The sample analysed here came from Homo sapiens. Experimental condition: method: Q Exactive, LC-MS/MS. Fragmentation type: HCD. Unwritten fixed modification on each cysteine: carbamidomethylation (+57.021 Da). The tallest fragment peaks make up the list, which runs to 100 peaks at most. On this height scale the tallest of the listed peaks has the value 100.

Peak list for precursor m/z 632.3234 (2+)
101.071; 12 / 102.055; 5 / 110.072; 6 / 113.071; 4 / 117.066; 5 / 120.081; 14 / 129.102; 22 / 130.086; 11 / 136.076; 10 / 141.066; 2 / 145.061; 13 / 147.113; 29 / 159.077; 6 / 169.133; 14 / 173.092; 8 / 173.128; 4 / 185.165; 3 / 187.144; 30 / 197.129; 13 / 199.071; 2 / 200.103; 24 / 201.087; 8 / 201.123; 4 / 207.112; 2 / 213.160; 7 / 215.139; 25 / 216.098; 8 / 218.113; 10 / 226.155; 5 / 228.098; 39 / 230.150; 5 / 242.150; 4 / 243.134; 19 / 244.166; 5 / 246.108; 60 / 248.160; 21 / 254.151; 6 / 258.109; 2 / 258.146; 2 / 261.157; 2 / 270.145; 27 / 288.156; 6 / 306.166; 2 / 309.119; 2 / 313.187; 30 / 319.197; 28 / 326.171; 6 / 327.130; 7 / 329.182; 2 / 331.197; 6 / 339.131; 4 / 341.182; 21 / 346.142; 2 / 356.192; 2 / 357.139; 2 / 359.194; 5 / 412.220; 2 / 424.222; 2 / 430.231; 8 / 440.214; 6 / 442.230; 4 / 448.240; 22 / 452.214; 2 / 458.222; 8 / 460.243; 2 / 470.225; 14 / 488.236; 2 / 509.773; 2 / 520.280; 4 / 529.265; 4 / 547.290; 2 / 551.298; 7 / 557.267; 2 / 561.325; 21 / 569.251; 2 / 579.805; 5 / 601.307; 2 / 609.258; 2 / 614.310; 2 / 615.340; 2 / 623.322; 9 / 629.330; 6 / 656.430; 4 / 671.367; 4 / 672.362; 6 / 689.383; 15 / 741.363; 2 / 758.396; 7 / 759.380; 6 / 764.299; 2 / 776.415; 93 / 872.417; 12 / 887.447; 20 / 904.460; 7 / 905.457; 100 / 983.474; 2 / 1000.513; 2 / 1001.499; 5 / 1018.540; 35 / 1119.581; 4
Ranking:
  SGTLESQLEATK: 99%
Chemical formula: C52H90N14O22
Calculated monoisotopic mass: 1262.6354 Da
Protein match: Spectrin alpha chain, non-erythrocytic 1 (SPTAN1, Q13813)
Residues: 2238-2249
Organism: Homo sapiens
Precursor neutral mass: 1262.632 Da
Assigned peaks:
| m/z | ion |
|---|---|
| 905.457 | y8 |
| 776.415 | y7 |
| 246.108 | b3 |
| 228.098 | b3-H2O |
| 1018.540 | y9 |
| 187.144 | int TL-CO |
| 147.113 | y1 |
| 319.197 | y3 |
| 215.139 | int TL |
| 129.102 | y1-H2O |
| 448.240 | y4 |
| 341.182 | b4-H2O |
| 561.325 | y5 |
| 248.160 | y2 |
| 887.447 | y8-H2O |
| 243.134 | int LE |
| 689.383 | y6 |
| 470.225 | b5-H2O |
| 145.061 | b2 |
| 197.129 | int TL-H2O |
| 101.071 | immonium Q |
| 130.086 | y1-NH3 |
| 218.113 | a3 |
| 623.322 | precursor-H2O^2 |
| 201.087 | int EA |
| 216.098 | int SQ |
| 458.222 | int LESQ |
| 430.231 | y4-H2O |
| 173.092 | int AT |
| 551.298 | y10-H2O^2 |
| 758.396 | y7-H2O |
| 331.197 | a4 |
| 672.362 | y6-NH3 |
| 159.077 | int GT |
| 117.066 | a2 |
| 579.805 | y11-H2O^2 |
| 102.055 | immonium E |
| 359.194 | b4 |
| 230.150 | y2-H2O |
| 442.230 | int QLEA |
| 1119.581 | y10 |
| 242.150 | int QL |
| 671.367 | y6-H2O |
| 509.773 | y9^2 |
| 460.243 | a5 |
| 329.182 | int SQL |
| 488.236 | b5 |
| 141.066 | int GT-H2O |